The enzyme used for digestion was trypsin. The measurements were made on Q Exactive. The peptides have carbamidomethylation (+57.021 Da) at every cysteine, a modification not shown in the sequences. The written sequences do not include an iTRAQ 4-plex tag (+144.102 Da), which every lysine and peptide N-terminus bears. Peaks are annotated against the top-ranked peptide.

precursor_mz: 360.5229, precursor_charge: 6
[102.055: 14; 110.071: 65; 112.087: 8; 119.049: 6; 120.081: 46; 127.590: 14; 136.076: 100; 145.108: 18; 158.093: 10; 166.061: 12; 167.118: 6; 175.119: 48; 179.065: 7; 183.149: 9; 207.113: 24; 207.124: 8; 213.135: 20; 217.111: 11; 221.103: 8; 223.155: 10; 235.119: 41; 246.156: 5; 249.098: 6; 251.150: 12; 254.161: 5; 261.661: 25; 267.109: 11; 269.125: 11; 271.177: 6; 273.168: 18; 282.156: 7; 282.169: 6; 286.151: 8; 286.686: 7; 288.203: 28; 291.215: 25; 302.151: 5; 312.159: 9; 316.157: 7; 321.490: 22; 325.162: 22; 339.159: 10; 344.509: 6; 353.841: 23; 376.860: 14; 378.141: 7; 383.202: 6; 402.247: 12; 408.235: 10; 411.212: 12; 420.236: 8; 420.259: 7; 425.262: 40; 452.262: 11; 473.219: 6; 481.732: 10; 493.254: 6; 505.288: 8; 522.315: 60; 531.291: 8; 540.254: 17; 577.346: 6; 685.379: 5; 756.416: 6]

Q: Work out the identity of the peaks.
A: 175.119: y1 +R; 288.203: y2 +L; 425.262: y3 +H; 213.135: y3 2+; 522.315: y4 +P; 261.661: y4 2+; 685.379: y5 +Y; 756.416: y6 +A; 282.169: b1 +H; 411.212: b2 +E; 540.254: b3 +E; 339.159: b4 2+ +H; 481.732: b6 2+ +ER; 321.490: b6 3+; 353.841: b7 3+ +P; 158.093: y1-NH3; 271.177: y2-NH3; 408.235: y3-NH3; 505.288: y4-NH3; 473.219: b6-NH3 2+; 207.124: internal PH-CO; 223.155: internal HL-CO; 235.119: internal PH; 249.098: internal EH-H2O; 251.150: internal HL; 254.161: internal RP; 267.109: internal EH; 286.151: internal ER; 383.202: internal ERP; 102.055: immonium E; 110.071: immonium H; 112.087: immonium R-NH3; 120.081: immonium F; 136.076: immonium Y; 145.108: cleaved tag

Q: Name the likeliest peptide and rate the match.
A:
#1 HEEHERPPFVAYPHLR, 99%

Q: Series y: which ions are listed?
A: y1, y2, y3, y4, y5 and y6.